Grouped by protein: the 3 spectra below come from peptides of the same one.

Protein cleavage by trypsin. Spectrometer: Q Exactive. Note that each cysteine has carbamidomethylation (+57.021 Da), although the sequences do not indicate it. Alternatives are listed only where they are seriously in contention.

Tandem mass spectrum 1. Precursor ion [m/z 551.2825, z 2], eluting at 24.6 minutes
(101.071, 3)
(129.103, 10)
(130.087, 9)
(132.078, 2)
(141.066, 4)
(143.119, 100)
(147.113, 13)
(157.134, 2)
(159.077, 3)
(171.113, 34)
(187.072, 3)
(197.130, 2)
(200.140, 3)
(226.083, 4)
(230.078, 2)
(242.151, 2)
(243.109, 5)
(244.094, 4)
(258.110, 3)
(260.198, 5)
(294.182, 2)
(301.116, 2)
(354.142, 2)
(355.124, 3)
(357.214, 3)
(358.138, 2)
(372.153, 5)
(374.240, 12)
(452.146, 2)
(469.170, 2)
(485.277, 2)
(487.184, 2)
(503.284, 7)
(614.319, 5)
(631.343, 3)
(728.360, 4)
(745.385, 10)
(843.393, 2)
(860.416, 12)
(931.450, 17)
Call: GLADNQENIK, 99%
What each peak is:
(101.071, 3) <Imm-Q>
(129.103, 10) <y1-H2O>
(130.087, 9) <y1-NH3>
(132.078, 2) <?>
(141.066, 4) <?>
(143.119, 100) <a2>
(147.113, 13) <y1>
(157.134, 2) <?>
(159.077, 3) <int(AD-CO)>
(171.113, 34) <b2>
(187.072, 3) <int(AD)>
(197.130, 2) <?>
(200.140, 3) <?>
(226.083, 4) <int(EN-H2O)>
(230.078, 2) <int(DN)>
(242.151, 2) <b3>
(243.109, 5) <int(NQ)>
(244.094, 4) <int(EN)>
(258.110, 3) <int(QE)>
(260.198, 5) <y2>
(294.182, 2) <?>
(301.116, 2) <int(ADN)>
(354.142, 2) <int(NQE-H2O)>
(355.124, 3) <?>
(357.214, 3) <y3-NH3>
(358.138, 2) <int(DNQ)>
(372.153, 5) <int(NQE)>
(374.240, 12) <y3>
(452.146, 2) <?>
(469.170, 2) <?>
(485.277, 2) <y4-H2O>
(487.184, 2) <int(DNQE)>
(503.284, 7) <y4>
(614.319, 5) <y5-NH3>
(631.343, 3) <y5>
(728.360, 4) <y6-NH3>
(745.385, 10) <y6>
(843.393, 2) <y7-NH3>
(860.416, 12) <y7>
(931.450, 17) <y8>

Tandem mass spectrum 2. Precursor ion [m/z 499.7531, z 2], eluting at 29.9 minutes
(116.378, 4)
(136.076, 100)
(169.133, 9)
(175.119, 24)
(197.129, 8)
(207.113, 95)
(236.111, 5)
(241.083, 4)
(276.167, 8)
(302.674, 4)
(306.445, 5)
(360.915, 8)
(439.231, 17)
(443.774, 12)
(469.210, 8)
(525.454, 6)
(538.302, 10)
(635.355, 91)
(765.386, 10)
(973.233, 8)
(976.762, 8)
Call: AYEPVYTR, 99%
What each peak is:
(116.378, 4) <?>
(136.076, 100) <Imm-Y>
(169.133, 9) <int(PV-CO)>
(175.119, 24) <y1>
(197.129, 8) <int(PV)>
(207.113, 95) <a2>
(236.111, 5) <?>
(241.083, 4) <?>
(276.167, 8) <y2>
(302.674, 4) <?>
(306.445, 5) <?>
(360.915, 8) <?>
(439.231, 17) <y3>
(443.774, 12) <?>
(469.210, 8) <?>
(525.454, 6) <?>
(538.302, 10) <y4>
(635.355, 91) <y5>
(765.386, 10) <?>
(973.233, 8) <?>
(976.762, 8) <?>

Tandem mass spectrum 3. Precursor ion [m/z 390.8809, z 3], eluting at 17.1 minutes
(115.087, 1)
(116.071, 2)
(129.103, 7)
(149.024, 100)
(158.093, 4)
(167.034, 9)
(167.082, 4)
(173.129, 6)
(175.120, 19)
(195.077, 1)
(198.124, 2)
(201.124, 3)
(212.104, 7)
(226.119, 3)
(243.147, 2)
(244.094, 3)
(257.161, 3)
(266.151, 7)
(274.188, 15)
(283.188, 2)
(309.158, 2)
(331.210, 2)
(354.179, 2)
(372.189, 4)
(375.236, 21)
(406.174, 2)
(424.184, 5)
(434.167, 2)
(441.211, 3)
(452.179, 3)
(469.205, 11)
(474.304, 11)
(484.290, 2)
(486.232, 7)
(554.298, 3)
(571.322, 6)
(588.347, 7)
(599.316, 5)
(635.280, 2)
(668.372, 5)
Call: KNENPNVTVR, 99%
What each peak is:
(115.087, 1) <?>
(116.071, 2) <?>
(129.103, 7) <?>
(149.024, 100) <?>
(158.093, 4) <y1-NH3>
(167.034, 9) <?>
(167.082, 4) <?>
(173.129, 6) <?>
(175.120, 19) <y1>
(195.077, 1) <?>
(198.124, 2) <?>
(201.124, 3) <?>
(212.104, 7) <?>
(226.119, 3) <b2-NH3>
(243.147, 2) <b2>
(244.094, 3) <?>
(257.161, 3) <y2-NH3>
(266.151, 7) <?>
(274.188, 15) <y2>
(283.188, 2) <?>
(309.158, 2) <?>
(331.210, 2) <?>
(354.179, 2) <b3-H2O>
(372.189, 4) <b3>
(375.236, 21) <y3>
(406.174, 2) <?>
(424.184, 5) <?>
(434.167, 2) <?>
(441.211, 3) <?>
(452.179, 3) <?>
(469.205, 11) <b4-NH3>
(474.304, 11) <y4>
(484.290, 2) <?>
(486.232, 7) <b4>
(554.298, 3) <?>
(571.322, 6) <y5-NH3>
(588.347, 7) <y5>
(599.316, 5) <?>
(635.280, 2) <?>
(668.372, 5) <y6-NH3>

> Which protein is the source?
BIG2 domain-containing protein (HMPREF9195_00010, A0AA87TFW0, Treponema medium).

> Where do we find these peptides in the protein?
KNENPNVTVR (485-494), AYEPVYTR (597-604), GLADNQENIK (605-614).

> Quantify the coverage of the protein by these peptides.
That is 28 of 805 residues, so 3%.